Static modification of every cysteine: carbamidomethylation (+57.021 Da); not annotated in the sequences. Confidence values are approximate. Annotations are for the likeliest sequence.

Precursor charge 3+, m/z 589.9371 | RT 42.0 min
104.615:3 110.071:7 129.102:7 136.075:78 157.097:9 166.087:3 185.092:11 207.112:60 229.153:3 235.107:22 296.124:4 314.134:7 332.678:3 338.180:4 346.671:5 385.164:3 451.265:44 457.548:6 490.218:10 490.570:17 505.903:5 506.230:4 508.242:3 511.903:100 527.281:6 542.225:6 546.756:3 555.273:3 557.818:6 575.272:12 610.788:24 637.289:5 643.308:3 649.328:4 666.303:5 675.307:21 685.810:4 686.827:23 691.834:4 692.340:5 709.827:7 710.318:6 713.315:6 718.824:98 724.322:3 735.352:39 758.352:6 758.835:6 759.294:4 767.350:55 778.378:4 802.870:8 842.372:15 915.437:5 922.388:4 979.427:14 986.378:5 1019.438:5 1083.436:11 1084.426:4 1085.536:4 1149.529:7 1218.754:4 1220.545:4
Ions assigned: 110.071 (immonium H), 136.075 (immonium Y), 157.097 (internal PS-CO), 185.092 (internal PS), 207.112 (a(2)), 235.107 (b(2)), 296.124 (internal PSE-H2O), 314.134 (internal PSE), 338.180 (y(2)), 451.265 (y(3)), 490.218 (y(7) 2+), 511.903 (y(13) 3+), 546.756 (y(8) 2+), 555.273 (internal PSEAGL), 575.272 (y(9) 2+), 610.788 (y(10) 2+), 643.308 (y(11)-CH4SO 2+), 649.328 (y(5)-CH4SO), 666.303 (y(11)-H2O 2+), 675.307 (y(11) 2+), 686.827 (y(12)-CH4SO 2+), 709.827 (y(12)-H2O 2+), 710.318 (y(12)-NH3 2+), 718.824 (y(12) 2+), 735.352 (y(13)-CH4SO 2+), 758.352 (y(13)-H2O 2+), 758.835 (y(13)-NH3 2+), 767.350 (y(13) 2+), 802.870 (y(14) 2+), 842.372 (y(6)), 979.427 (y(7)), 1085.536 (y(9)-CH4SO), 1149.529 (y(9))
Likeliest peptide: YAPSEAGLHEM[+15.9949]DIRY
Est. probability: 99%
Monoisotopic mass: 1766.7934 Da | Precursor mass error: -2.2 ppm | Matched intensity: 82% | Cleavages seen: 11 of 14 | Protein's organism: Homo sapiens | Precursor neutral mass: 1766.789 Da

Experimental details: The biological source of the sample is Homo sapiens. MS/MS fragmentation: HCD.